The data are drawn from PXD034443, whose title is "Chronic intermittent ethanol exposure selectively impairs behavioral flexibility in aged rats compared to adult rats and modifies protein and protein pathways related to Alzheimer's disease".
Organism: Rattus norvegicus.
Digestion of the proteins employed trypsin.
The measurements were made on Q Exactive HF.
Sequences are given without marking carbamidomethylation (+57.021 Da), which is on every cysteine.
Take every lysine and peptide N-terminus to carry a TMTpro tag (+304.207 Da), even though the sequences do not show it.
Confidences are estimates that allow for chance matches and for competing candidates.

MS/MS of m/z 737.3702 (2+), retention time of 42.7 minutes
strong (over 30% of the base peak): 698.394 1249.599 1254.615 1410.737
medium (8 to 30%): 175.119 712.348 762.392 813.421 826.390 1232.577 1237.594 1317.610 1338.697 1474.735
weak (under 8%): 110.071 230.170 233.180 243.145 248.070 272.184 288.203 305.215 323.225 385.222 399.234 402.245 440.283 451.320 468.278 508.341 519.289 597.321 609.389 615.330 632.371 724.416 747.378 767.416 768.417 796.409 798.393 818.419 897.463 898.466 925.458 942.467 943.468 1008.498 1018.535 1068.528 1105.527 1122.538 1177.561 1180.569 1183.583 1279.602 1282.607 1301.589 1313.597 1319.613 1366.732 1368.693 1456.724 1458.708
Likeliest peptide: YEN(+0.98)NVM(+15.99)NIR 90%
Mods: deamidation on N3 and oxidation on M6
Molecular formula: C56[13C]7H101N15[15N]2O21S
Mass error: +0.3 ppm
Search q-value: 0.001
Neutral mass: 1472.726 Da
Stretches of unproven order: none
Peak identities: y1 = 175.119, y2 = 288.203, whole tag = 305.215, y3-NH3 = 385.222, y3 = 402.245, a1 = 440.283, b1 = 468.278, b2 = 597.321, y6-CH4SO = 698.394, b3 = 712.348, y6 = 762.392, a4 = 798.393, y7-CH4SO = 813.421, b4 = 826.390, a5 = 897.463, a5 iso1 = 898.466, b5 = 925.458, y8-CH4SO = 942.467, b6-CH4SO = 1008.498, b7-CH4SO = 1122.538